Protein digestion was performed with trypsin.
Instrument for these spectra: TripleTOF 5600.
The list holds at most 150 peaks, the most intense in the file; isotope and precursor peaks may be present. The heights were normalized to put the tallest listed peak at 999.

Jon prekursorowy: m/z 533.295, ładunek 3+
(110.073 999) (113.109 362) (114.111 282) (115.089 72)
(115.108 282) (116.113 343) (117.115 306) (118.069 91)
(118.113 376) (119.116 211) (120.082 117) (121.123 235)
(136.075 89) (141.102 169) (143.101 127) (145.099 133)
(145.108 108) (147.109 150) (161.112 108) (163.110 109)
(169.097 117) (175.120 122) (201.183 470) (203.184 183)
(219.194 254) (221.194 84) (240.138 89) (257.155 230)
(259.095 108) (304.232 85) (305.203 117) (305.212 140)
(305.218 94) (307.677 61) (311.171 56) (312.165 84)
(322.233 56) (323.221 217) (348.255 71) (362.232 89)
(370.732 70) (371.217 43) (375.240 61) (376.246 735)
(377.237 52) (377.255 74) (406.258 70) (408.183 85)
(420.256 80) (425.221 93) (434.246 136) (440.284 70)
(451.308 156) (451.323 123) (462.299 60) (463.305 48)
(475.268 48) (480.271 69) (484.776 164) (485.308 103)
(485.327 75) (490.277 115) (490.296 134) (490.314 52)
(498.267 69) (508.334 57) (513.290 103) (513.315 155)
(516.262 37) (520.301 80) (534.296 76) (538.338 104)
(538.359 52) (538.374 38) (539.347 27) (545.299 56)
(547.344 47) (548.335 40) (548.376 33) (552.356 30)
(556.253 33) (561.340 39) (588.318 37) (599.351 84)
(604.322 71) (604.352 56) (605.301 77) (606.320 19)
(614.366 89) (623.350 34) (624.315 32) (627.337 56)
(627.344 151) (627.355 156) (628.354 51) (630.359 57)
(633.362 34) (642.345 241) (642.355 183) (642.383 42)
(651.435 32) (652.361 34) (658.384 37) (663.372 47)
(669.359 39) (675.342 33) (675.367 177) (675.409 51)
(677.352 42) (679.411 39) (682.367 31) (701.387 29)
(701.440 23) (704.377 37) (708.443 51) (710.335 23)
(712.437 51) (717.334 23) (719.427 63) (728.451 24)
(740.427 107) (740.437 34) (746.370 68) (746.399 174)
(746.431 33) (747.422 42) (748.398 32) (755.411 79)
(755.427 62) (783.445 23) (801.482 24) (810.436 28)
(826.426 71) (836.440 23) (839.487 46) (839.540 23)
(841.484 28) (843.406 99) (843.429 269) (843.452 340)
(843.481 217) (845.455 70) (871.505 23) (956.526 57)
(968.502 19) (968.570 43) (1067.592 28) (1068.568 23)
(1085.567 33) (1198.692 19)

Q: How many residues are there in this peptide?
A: 12 amino acid residues.

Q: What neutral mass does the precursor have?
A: 1596.863 Da, i.e. (m/z − 1.00728) × 3.

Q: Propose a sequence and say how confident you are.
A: [+304.2054]-AHEIPAAANMLR (prob. 99%)

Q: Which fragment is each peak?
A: 110.073 is immonium H | 113.109 is reporter ion | 114.111 is reporter ion | 115.108 is reporter ion | 116.113 is reporter ion | 117.115 is reporter ion | 118.113 is reporter ion | 119.116 is reporter ion | 175.120 is y1 | 257.155 is b2++ | 305.212 is intact tag | 311.171 is int PAAA | 348.255 is a1 | 376.246 is b1 | 485.308 is a2 | 513.315 is b2 | 516.262 is y4-NH3 | 556.253 is int PAAANM | 604.322 is y5 | 614.366 is a3 | 642.355 is b3 | 675.367 is y6 | 746.399 is y7 | 755.427 is b4 | 826.426 is y8-NH3 | 843.452 is y8 | 956.526 is y9 | 1068.568 is y10-NH3 | 1085.567 is y10